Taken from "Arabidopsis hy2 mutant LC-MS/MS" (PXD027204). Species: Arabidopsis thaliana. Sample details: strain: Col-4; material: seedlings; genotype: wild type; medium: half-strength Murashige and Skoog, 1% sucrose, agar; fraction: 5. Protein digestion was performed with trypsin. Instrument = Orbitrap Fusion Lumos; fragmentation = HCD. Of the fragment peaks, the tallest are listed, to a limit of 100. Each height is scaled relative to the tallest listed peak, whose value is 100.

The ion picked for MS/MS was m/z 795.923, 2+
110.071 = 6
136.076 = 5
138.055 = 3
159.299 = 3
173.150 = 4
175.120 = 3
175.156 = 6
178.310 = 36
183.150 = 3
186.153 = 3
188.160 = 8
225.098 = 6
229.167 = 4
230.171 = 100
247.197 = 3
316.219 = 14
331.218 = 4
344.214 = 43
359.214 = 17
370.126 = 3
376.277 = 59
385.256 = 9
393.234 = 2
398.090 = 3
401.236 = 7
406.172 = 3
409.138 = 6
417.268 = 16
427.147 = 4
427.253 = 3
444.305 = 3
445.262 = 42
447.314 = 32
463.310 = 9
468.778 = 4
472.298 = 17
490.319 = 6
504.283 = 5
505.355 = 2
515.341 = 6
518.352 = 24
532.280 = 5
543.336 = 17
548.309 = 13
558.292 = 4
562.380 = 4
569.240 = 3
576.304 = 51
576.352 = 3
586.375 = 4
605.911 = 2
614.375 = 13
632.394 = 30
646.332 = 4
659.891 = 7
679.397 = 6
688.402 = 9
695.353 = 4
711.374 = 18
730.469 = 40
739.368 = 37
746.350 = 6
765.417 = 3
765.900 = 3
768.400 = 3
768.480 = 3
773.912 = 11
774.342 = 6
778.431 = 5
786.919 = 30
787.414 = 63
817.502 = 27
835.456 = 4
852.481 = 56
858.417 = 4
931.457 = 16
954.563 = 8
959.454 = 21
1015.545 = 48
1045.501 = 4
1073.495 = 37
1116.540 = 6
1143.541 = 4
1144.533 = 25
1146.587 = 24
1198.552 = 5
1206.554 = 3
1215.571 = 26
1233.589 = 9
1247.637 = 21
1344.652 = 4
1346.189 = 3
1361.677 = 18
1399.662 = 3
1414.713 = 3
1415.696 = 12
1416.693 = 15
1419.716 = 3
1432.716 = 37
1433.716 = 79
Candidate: (tmt)-NTMYGYNAAK(tmt) 99%
Calculated monoisotopic mass: 1589.8278 Da
Share of listed intensity explained: 60%
Order taken from the database: G5-Y6
Marked peaks: 136.08 imm. Y, 230.17 whole tag, 316.22 a1, 344.21 b1, 376.28 y1, 406.17 internal GYNA, 417.27 a2, 427.25 b2-H2O, 445.26 b2, 447.31 y2, 518.35 y3, 548.31 a3, 558.29 b3-H2O, 576.30 b3, 632.39 y4, 711.37 a4, 739.37 b4, 778.43 y5-NH3, 786.92 precursor-H2O^2, 787.41 precursor-NH3^2, 835.46 y6-NH3, 852.48 y6, 931.46 a6, 959.45 b6, 1015.55 y7, 1045.50 a7, 1073.50 b7, 1116.54 a8, 1144.53 b8, 1146.59 y8, 1198.55 b9-NH3, 1215.57 b9, 1247.64 y9